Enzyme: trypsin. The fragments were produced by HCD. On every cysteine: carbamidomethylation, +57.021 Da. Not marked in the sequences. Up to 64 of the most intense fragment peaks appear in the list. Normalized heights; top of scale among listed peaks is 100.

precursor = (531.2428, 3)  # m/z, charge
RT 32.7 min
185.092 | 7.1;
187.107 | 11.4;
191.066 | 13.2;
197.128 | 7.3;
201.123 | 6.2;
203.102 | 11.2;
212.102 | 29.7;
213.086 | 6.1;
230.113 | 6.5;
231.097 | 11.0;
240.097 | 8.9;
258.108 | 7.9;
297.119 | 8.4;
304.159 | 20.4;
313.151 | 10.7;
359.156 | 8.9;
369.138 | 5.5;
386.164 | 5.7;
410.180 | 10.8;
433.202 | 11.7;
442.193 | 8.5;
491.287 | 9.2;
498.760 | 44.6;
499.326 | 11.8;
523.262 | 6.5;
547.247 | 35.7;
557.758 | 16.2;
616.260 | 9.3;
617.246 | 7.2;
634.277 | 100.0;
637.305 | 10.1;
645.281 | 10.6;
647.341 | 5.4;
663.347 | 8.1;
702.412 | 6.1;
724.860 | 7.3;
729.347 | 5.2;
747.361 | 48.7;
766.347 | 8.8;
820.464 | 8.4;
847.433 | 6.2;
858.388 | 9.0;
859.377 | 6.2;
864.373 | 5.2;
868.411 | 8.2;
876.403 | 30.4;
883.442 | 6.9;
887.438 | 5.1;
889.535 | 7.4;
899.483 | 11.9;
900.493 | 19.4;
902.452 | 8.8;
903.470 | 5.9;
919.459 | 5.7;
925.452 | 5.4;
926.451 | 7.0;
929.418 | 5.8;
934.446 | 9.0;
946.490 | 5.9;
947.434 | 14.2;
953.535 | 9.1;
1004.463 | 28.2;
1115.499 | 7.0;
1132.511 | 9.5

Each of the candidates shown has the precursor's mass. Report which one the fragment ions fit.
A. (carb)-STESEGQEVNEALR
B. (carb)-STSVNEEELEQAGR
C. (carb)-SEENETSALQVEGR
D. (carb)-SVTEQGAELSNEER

(D)
The counts of b and y ions that match are 0 for A, 1 for B, 0 for C and 11 for D.

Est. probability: 0.99
Assigned peaks:
ion	m/z
internal VT	201.123
internal TE-CO	203.102
b2-H2O	212.102
internal TE-H2O	213.086
b2	230.113
internal TE	231.097
internal EQ-H2O	240.097
internal EQ	258.108
y2	304.159
b3-H2O	313.151
internal TEQ	359.156
internal EQGA	386.164
y3	433.202
b4-H2O	442.193
y4	547.247
y10-H2O++	557.758
y5-H2O	616.260
y5-NH3	617.246
y5	634.277
b6	645.281
y6-H2O	729.347
y6	747.361
y7-H2O	858.388
y7-NH3	859.377
y7	876.403
y8-H2O	929.418
y8	947.434
y9	1004.463
y10-NH3	1115.499
y10	1132.511